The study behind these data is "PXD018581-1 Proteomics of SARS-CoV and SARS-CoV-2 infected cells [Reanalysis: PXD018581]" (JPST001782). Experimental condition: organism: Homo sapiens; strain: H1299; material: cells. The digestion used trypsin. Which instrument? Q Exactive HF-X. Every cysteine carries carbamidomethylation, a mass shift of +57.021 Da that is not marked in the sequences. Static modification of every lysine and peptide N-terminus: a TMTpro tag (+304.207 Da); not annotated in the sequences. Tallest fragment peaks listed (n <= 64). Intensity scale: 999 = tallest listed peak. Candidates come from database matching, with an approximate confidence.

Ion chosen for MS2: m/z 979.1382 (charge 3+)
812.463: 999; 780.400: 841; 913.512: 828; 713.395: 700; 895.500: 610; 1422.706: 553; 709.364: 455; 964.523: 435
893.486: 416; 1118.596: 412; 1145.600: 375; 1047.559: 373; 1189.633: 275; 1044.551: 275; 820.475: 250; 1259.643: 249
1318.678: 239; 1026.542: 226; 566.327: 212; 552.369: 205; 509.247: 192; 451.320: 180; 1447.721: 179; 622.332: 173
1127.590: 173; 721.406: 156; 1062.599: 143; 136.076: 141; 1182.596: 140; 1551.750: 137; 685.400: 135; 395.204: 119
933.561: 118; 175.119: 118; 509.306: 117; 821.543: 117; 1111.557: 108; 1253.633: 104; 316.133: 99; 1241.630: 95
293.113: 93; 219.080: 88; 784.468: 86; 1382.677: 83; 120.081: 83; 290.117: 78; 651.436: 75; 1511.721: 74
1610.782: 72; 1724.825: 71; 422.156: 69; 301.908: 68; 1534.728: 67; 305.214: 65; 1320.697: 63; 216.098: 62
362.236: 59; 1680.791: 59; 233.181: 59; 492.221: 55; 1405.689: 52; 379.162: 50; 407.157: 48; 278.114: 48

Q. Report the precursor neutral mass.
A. Multiplying (m/z − 1.00728) by 3 gives a neutral mass of 2934.393 Da.

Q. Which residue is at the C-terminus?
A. Arginine, R.

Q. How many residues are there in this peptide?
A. Length: 24 residues.

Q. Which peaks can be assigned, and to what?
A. y1 +R (175.119) | y3 +GY (395.204) | y4 +N (509.247) | y5 +L (622.332) | y6 +S (709.364) | y7 +A (780.400) | y8 +I (893.486) | y9 +A (964.523) | y10 +M[+15.9949] (1111.557) | y11 +A (1182.596) | y12 +A (1253.633) | y13 +E (1382.677) | b1 +G (362.236) | b2 +F (509.306) | b3 +G (566.327) | b4 +F (713.395) | b5 +V (812.463) | b6 +T (913.512) | y4-NH3 (492.221) | y10-CH4SO (1047.559) | y11-CH4SO (1118.596) | y12-CH4SO (1189.633) | y13-CH4SO (1318.678) | b6-H2O (895.500) | a4 (685.400) | a5 (784.468) | int(TN) (216.098) | int(AM[+15.9949]) (219.080) | int(NY) (278.114) | int(AAM[+15.9949]) (290.117) | int(TNY) (379.162) | imm. F (120.081) | imm. Y (136.076) | tag ion (305.214)

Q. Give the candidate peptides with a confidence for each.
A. GFGFVTM[+15.9949]TNYDEAAM[+15.9949]AIASLNGYR (confidence 99%)

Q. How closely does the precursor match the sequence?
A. Error +2.6 ppm vs. calculated m/z 979.1357.